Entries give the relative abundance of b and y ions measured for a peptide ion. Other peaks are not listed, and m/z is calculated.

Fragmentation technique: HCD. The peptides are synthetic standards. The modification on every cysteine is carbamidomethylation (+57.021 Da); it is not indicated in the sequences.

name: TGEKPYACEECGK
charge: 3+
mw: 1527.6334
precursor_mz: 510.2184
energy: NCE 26
m_z: [147.1128, 159.0764, 204.1343, 288.1190, 311.6287, 338.6687, 364.1649, 374.1872, 391.6440, 416.2140, 427.1626, 454.2025, 493.2075, 557.2206, 621.2681, 622.2501, 676.3301, 685.7894, 714.3001, 747.3672, 782.2808, 853.3179, 907.3978, 1016.3812, 1113.4340]
ab: [0.04, 0.26, 0.09, 0.07, 0.02, 0.03, 0.15, 0.18, 0.37, 0.02, 0.08, 0.13, 0.32, 0.14, 0.28, 0.56, 0.20, 0.37, 1.00, 0.34, 0.45, 0.09, 0.04, 0.02, 0.15]
label: ["y1", "b2", "y2", "b3", "y5++", "b6++", "y3", "b7++", "y6++", "b4", "y7++", "b8++", "y4", "y9++", "y10++", "y5", "b6", "y11++", "y12++", "b7", "y6", "y7", "b8", "y8", "y9"]

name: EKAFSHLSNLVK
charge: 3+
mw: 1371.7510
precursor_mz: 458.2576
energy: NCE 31
m_z: [147.1128, 246.1812, 329.1819, 405.7452, 449.2613, 507.7538, 522.7955, 558.3140, 560.3402, 564.2958, 622.3615, 673.4243, 897.5153]
ab: [1.00, 0.22, 0.08, 0.28, 0.40, 0.12, 0.25, 0.90, 0.59, 0.15, 0.15, 0.49, 0.11]
label: ["y1", "y2", "b3", "y7++", "y8++", "b9++", "y9++", "y10++", "y5", "b10++", "y11++", "y6", "y8"]

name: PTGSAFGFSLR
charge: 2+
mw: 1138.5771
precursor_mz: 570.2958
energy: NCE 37
m_z: [175.1190, 199.1077, 256.1292, 288.2030, 522.3035, 579.3250, 726.3933, 797.4304, 884.4625, 941.4839, 1042.5316]
ab: [0.46, 0.47, 0.11, 0.12, 0.10, 0.47, 0.42, 0.32, 0.21, 1.00, 0.91]
label: ["y1", "b2", "b3", "y2", "y4", "y5", "y6", "y7", "y8", "y9", "y10"]

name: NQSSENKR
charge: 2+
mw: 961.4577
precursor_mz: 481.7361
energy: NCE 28
m_z: [175.1190, 243.1088, 303.2139, 317.1694, 330.1408, 360.6854, 417.2568, 424.7147, 546.2994, 633.3315, 720.3635, 848.4221]
ab: [0.06, 0.38, 0.01, 0.01, 0.04, 0.08, 0.06, 0.17, 0.06, 0.23, 1.00, 0.02]
label: ["y1", "b2", "y2", "y5++", "b3", "y6++", "y3", "y7++", "y4", "y5", "y6", "y7"]

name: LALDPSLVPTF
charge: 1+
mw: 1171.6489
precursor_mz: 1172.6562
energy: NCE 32
m_z: [185.1284, 267.1339, 298.2125, 364.1867, 413.2395, 463.2551, 597.3243, 710.4083, 760.4240, 809.4767]
ab: [0.23, 0.10, 0.09, 0.77, 0.41, 0.29, 0.75, 0.83, 0.15, 1.00]
label: ["b2", "y2", "b3", "y3", "b4", "y4", "b6", "b7", "y7", "b8"]

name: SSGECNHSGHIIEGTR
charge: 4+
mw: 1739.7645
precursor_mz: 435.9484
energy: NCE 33
m_z: [175.0713, 175.1190, 333.1881, 413.2325, 460.8861, 462.2307, 485.2592, 503.9003, 522.9074, 551.9181, 553.7887, 575.3148, 610.8102, 688.3988, 690.8255, 969.5112]
ab: [0.22, 0.26, 0.32, 0.05, 0.16, 0.76, 0.16, 0.08, 0.61, 0.33, 0.13, 1.00, 0.09, 0.23, 0.19, 0.11]
label: ["b2", "y1", "y3", "y7++", "y12+++", "y4", "y9++", "y13+++", "y14+++", "y15+++", "y10++", "y5", "y11++", "y6", "y12++", "y9"]

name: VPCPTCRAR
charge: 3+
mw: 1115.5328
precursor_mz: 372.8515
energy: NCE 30
m_z: [175.1190, 197.1284, 246.1561, 281.6476, 332.1714, 357.1591, 380.6978, 460.7131, 509.2395, 562.2878, 663.3355, 760.3882, 920.4189]
ab: [0.08, 0.02, 0.03, 0.01, 0.03, 0.01, 1.00, 0.79, 0.67, 0.01, 0.01, 0.08, 0.01]
label: ["y1", "b2", "y2", "y4++", "y5++", "b3", "y6++", "y7++", "y8++", "y4", "y5", "y6", "y7"]

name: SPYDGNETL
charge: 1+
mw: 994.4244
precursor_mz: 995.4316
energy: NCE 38
m_z: [132.1019, 185.0921, 233.1496, 348.1554, 463.1823, 520.2038, 634.2467, 763.2893]
ab: [0.09, 1.00, 0.12, 0.44, 0.49, 0.21, 0.12, 0.05]
label: ["y1", "b2", "y2", "b3", "b4", "b5", "b6", "b7"]

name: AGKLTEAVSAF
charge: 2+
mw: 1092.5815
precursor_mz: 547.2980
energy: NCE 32
m_z: [129.0659, 166.0863, 237.1234, 257.1608, 324.1554, 336.1898, 370.2449, 385.7240, 429.2400, 471.2926, 600.3351, 671.3723, 724.3512, 770.4407, 857.4727, 928.5098]
ab: [0.01, 1.00, 0.36, 0.05, 0.08, 0.04, 0.08, 0.02, 0.06, 0.05, 0.14, 0.42, 0.02, 0.24, 0.14, 0.05]
label: ["b2", "y1", "y2", "b3", "y3", "b7++", "b4", "b8++", "b9++", "b5", "b6", "b7", "y7", "b8", "b9", "b10"]

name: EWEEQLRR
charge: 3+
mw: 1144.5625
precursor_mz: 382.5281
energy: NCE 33
m_z: [166.1137, 175.1190, 222.6557, 286.6850, 316.1292, 331.2201, 351.2063, 415.7276, 444.3041, 445.1718, 508.7672, 572.3627, 701.4053, 830.4479]
ab: [0.01, 0.30, 0.03, 0.22, 0.01, 0.01, 0.42, 1.00, 0.02, 0.01, 0.09, 0.01, 0.01, 0.01]
label: ["y2++", "y1", "y3++", "y4++", "b2", "y2", "y5++", "y6++", "y3", "b3", "y7++", "y4", "y5", "y6"]